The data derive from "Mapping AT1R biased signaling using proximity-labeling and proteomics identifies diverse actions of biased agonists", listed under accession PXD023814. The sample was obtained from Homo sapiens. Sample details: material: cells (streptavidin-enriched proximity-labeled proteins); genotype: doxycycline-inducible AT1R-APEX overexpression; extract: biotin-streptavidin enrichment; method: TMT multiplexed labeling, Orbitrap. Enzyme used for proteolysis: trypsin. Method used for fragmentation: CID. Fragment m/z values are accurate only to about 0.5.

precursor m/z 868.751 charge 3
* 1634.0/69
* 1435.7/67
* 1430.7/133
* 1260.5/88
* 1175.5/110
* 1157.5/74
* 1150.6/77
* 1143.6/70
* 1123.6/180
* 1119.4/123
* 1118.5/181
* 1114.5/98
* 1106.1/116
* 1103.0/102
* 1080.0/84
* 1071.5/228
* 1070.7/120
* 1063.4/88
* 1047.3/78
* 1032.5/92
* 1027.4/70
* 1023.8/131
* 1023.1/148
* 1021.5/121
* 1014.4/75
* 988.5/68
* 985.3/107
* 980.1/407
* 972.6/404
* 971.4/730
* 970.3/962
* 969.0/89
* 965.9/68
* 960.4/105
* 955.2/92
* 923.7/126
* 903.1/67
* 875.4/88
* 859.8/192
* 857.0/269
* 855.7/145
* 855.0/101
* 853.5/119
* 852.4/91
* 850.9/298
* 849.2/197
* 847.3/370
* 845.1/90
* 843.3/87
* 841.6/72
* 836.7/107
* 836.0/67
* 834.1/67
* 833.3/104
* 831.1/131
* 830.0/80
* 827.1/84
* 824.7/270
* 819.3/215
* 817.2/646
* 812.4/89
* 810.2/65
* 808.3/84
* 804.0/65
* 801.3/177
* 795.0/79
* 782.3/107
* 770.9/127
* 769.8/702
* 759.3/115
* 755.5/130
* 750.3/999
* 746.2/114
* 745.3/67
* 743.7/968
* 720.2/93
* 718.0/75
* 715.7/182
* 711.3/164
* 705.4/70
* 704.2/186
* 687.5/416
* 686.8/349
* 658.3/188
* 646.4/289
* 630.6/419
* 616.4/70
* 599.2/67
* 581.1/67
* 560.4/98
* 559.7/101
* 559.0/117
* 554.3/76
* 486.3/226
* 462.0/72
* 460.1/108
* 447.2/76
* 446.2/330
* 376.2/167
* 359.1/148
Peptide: [TMT6plex]-IYVVDPFSEC[Carbamidomethyl]C[Carbamidomethyl]MDISLSPSR (confidence 90%)
Modifications: a TMT 6/10/11-plex tag on the N-terminus, carbamidomethylation on C10 and carbamidomethylation on C11; Molecular formula: C110[13C]4H179N26[15N]O36S3; Monoisotopic mass: 2603.2273 Da; Bond coverage: 11 of 19; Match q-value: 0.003
Interpreted peaks:
m/z 980.1: b14^2
m/z 446.2: y4
m/z 646.4: y6
m/z 857.0: b12-18^2
m/z 819.3: b5
m/z 704.2: b4
m/z 1123.6: b17^2
m/z 801.3: b5-18
m/z 711.3: b10-18^2
m/z 359.1: y3
m/z 1023.8: b15^2
m/z 923.7: b13^2
m/z 559.0: y5
m/z 759.3: y7
m/z 1114.5: b17-18^2
m/z 720.2: b10^2
m/z 845.1: y14^2
m/z 1063.4: b7
m/z 1080.0: b16^2
m/z 1150.6: b8
m/z 447.2: y4 13C
m/z 1014.4: b15-18^2
m/z 705.4: b4 13C